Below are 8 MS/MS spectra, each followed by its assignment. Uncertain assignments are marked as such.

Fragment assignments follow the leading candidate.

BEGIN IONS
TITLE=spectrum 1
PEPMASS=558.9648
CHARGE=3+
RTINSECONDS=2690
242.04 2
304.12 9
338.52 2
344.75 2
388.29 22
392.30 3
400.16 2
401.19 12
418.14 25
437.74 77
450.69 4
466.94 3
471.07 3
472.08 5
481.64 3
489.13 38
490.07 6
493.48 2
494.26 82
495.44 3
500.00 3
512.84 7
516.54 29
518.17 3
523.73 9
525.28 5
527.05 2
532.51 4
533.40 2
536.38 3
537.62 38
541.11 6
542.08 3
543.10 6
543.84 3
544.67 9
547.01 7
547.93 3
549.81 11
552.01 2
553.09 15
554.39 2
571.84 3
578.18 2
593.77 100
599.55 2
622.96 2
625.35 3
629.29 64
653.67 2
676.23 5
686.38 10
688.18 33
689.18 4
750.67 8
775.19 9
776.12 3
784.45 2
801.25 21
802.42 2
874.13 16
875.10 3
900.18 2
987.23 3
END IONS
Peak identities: 304.12 is y2 +ER | 418.14 is y3 +N | 489.13 is y4 +A | 688.18 is y6 +QA | 344.75 is y6^2 | 801.25 is y7 +L | 401.19 is y7^2 | 450.69 is y8^2 +V | 676.23 is b4 | 775.19 is b5 +V | 388.29 is b5^2 | 874.13 is b6 +V | 437.74 is b6^2 | 494.26 is b7^2 +L | 593.77 is b9^2 +QA | 629.29 is b10^2 +A | 686.38 is b11^2 +N | 750.67 is b12^2 +E | 471.07 is y4-H2O | 553.09 is precursor-H2O^3 | 490.07 is y4+i | 689.18 is y6+i | 776.12 is b5+i | 802.42 is y7+i | 875.10 is b6+i
Rank 1: (+229.16)-SC(+57.02)AQVVLQAANER, firm

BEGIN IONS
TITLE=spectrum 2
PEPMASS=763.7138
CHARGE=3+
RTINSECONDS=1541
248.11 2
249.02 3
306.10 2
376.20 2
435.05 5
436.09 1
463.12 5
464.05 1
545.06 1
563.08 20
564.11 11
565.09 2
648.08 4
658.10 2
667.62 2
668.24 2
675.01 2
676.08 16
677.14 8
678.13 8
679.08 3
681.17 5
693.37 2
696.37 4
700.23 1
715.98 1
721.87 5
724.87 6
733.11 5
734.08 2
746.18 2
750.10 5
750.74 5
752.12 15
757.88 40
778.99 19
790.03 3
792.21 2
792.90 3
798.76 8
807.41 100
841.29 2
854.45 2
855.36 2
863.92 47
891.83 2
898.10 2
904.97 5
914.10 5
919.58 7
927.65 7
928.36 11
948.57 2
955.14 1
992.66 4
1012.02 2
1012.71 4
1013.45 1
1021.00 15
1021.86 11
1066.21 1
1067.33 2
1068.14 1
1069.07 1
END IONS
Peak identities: 463.12 is y2 +SK(+229.16) | 564.11 is y3 +T | 678.13 is y4 +N | 248.11 is b2^2 +(+229.16)-QH | 681.17 is b4 +GE | 792.21 is b5 +Q(-17.03) | 696.37 is b14^2 | 724.87 is b15^2 +G | 757.88 is precursor-H2O^3 | 464.05 is y2+i | 565.09 is y3+i | 679.08 is y4+i
Rank 1: (+229.16)-QHGEQ(-17.03)LGGGGSGGGGYNTSK(+229.16), tentative / (+229.16)-Q(-17.03)HGEQLGGGGSGGGGYNTSK(+229.16), speculative
The site of the modification is ambiguous.

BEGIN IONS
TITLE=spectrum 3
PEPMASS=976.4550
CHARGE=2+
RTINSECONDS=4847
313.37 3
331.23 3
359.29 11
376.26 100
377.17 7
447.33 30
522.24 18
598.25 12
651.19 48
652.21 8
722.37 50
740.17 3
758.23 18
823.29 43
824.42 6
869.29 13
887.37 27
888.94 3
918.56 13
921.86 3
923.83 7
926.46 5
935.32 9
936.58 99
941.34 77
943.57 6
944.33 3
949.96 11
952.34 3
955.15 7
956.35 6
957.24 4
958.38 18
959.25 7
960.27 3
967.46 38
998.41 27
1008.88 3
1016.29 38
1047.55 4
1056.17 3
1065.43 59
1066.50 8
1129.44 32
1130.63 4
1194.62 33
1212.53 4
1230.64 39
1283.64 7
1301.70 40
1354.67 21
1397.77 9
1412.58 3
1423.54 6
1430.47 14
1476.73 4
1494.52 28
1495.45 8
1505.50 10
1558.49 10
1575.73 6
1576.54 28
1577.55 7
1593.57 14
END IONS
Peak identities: 376.26 is y1 +K(+229.16) | 447.33 is y2 +A | 598.25 is y3 +C(+47.98) | 758.23 is y4 +C(+57.02) | 887.37 is y5 +E | 1016.29 is y6 +E | 1129.44 is y7 +L | 1230.64 is y8 +T | 1301.70 is y9 +A | 1430.47 is y10 +E | 1593.57 is y11 +Y | 359.29 is b1 +(+229.16)-E | 522.24 is b2 +Y | 651.19 is b3 +E | 722.37 is b4 +A | 823.29 is b5 +T | 936.58 is b6 +L | 1065.43 is b7 +E | 1194.62 is b8 +E | 1354.67 is b9 +C(+57.02) | 1505.50 is b10 +C(+47.98) | 1576.54 is b11 +A | 740.17 is y4-H2O | 869.29 is y5-H2O | 998.41 is y6-H2O | 1212.53 is y8-H2O | 1283.64 is y9-H2O | 1412.58 is y10-H2O | 1575.73 is y11-H2O | 918.56 is b6-H2O | 1047.55 is b7-H2O | 1558.49 is b11-H2O | 331.23 is a1 | 967.46 is precursor-H2O^2 | 377.17 is y1+i | 652.21 is b3+i | 824.42 is b5+i | 1066.50 is b7+i | 1130.63 is y7+i | 1577.55 is b11+i
Rank 1: (+229.16)-EYEATLEEC(+57.02)C(+47.98)AK(+229.16), good

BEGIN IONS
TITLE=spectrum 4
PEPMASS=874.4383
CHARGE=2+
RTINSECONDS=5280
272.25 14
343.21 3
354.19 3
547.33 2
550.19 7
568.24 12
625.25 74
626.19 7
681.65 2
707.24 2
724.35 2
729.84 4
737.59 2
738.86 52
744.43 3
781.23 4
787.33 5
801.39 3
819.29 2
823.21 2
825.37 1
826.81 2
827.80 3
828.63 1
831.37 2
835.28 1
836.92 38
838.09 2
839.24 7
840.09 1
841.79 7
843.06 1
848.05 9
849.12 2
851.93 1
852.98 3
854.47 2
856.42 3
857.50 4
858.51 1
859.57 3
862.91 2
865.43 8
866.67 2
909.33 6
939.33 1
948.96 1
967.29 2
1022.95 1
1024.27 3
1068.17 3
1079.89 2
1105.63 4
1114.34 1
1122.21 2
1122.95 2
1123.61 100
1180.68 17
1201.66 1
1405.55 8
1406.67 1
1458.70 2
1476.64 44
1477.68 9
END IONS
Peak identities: 272.25 is y3 +PVG | 343.21 is y4 +A | 568.24 is y6 +PQ | 625.25 is y7 +G | 724.35 is y8 +V | 839.24 is y9 +D | 967.29 is y10 +Q | 781.23 is b5 | 909.33 is b6 +Q | 1024.27 is b7 +D | 1123.61 is b8 +V | 1180.68 is b9 +G | 1405.55 is b11 +PQ | 1476.64 is b12 +A | 550.19 is y6-H2O | 1105.63 is b8-H2O | 865.43 is precursor-H2O^2 | 626.19 is y7+i | 840.09 is y9+i | 1406.67 is b11+i | 1477.68 is b12+i
Rank 1: (+229.16)-ESTSFQDVGPQAPVG, firm

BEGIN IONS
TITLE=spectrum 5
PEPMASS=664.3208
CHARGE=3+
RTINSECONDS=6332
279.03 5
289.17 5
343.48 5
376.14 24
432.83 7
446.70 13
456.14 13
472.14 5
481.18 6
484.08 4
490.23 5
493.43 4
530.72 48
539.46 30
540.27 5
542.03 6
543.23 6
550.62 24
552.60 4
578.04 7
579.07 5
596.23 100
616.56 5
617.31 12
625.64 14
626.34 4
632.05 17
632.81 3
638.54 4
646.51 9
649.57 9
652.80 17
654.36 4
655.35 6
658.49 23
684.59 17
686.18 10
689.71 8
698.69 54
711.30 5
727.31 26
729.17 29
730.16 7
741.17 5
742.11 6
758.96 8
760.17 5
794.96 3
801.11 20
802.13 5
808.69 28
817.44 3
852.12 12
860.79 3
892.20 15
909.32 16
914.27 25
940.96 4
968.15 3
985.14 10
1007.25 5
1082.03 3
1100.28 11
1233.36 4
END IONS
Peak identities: 289.17 is y2 +NR | 376.14 is y3 +S | 596.23 is y5 +GY | 550.62 is y9^2 | 632.05 is y10^2 +Y | 456.14 is b2 +(+229.16)-LI | 543.23 is b3 +S | 729.17 is b4 +W | 892.20 is b5 +Y | 446.70 is b5^2 | 617.31 is b8^2 +D(-18.01)NE | 698.69 is b9^2 +Y | 727.31 is b10^2 +G | 808.69 is b11^2 +Y | 852.12 is b12^2 +S | 909.32 is b13^2 +N | 741.17 is y6-H2O | 711.30 is b4-H2O | 658.49 is precursor-H2O^3 | 730.16 is b4+i
Rank 1: (+229.16)-LISWYD(-18.01)NEYGYSNR, tentative / (+229.16)-LISWYDNE(-18.01)YGYSNR, speculative
The site of the modification is ambiguous.

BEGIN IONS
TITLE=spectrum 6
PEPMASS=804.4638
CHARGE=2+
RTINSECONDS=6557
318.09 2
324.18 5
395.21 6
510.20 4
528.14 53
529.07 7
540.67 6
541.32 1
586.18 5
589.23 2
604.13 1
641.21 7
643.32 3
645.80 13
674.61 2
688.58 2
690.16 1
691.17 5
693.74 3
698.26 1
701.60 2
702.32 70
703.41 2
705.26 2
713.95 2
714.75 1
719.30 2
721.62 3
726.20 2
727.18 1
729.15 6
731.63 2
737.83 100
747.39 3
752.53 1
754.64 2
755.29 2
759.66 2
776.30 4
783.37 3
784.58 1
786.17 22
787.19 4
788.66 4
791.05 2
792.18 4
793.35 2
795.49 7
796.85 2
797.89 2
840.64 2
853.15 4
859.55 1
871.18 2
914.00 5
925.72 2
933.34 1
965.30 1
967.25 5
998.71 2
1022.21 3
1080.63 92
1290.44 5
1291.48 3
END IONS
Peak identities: 528.14 is y5 | 641.21 is y6 +I | 755.29 is y7 +N | 586.18 is b4 | 643.32 is b5 +G | 853.15 is b7 +PL | 967.25 is b8 +N | 1080.63 is b9 +I | 1290.44 is b11 +PL | 645.80 is b11^2 | 510.20 is y5-H2O | 795.49 is precursor-H2O^2 | 529.07 is y5+i | 1291.48 is b11+i
Rank 1: (+229.16)-EGGLGPLNIPLLAD, good

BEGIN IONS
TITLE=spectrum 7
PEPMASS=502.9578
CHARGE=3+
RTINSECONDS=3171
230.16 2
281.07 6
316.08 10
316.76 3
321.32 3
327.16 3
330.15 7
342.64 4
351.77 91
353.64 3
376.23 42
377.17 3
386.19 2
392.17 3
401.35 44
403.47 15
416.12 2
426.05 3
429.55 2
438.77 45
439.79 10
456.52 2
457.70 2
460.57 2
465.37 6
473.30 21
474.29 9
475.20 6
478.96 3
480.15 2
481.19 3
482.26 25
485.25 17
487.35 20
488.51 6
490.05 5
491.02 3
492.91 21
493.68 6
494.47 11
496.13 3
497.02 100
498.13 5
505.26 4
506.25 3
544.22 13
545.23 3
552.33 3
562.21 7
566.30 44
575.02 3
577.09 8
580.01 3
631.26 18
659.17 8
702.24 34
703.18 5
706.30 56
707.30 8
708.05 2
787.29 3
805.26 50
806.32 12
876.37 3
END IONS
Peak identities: no ion series assigned
Rank 1: unknown

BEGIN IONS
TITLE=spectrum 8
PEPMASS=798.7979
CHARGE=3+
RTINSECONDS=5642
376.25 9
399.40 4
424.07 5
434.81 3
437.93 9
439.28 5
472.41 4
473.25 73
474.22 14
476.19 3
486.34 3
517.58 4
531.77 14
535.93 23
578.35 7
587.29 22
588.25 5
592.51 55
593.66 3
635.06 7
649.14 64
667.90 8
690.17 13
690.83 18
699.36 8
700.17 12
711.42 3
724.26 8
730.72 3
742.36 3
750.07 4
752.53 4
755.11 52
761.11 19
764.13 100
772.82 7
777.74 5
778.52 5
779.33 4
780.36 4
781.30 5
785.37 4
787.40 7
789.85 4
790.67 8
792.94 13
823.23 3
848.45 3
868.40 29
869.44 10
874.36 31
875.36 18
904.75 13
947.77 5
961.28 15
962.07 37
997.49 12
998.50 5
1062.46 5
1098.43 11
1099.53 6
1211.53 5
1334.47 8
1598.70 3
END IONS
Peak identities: 376.25 is y1 +K(+229.16) | 473.25 is y2 +P | 587.29 is y3 +N | 700.17 is y4 +L | 399.40 is y5^2 +P | 868.40 is y6 +A | 434.81 is y6^2 | 997.49 is y7 +E | 1098.43 is y8 +T | 1211.53 is y9 +L | 761.11 is y12^2 +PVL | 874.36 is b6 | 437.93 is b6^2 | 486.34 is b7^2 +P | 535.93 is b8^2 +V | 592.51 is b9^2 +L | 649.14 is b10^2 +L | 699.36 is b11^2 +T | 764.13 is b12^2 +E | 904.75 is b15^2 +APL | 961.28 is b16^2 +N | 755.11 is b12-H2O^2 | 690.83 is b11-H2O^2 or b11-NH3^2 | 792.94 is precursor-H2O^3 | 474.22 is y2+i | 588.25 is y3+i | 869.44 is y6+i | 875.36 is b6+i | 998.50 is y7+i | 1099.53 is y8+i
Rank 1: (+229.16)-VAPE(-18.01)EHPVLLTEAPLNPK(+229.16), tentative / (+229.16)-VAPEE(-18.01)HPVLLTEAPLNPK(+229.16), tentative
The site of the modification is ambiguous.

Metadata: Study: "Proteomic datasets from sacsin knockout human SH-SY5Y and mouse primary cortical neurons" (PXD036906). This sample is of Mus musculus origin. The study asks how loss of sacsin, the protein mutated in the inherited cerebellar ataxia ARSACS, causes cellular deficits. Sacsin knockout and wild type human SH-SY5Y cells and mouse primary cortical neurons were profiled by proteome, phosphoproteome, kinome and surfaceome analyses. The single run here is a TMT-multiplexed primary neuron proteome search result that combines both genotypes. Proteolysis: trypsin. The peptide ions were fragmented by CID. Fragments were measured at unit resolution, so match them within 0.5 m/z.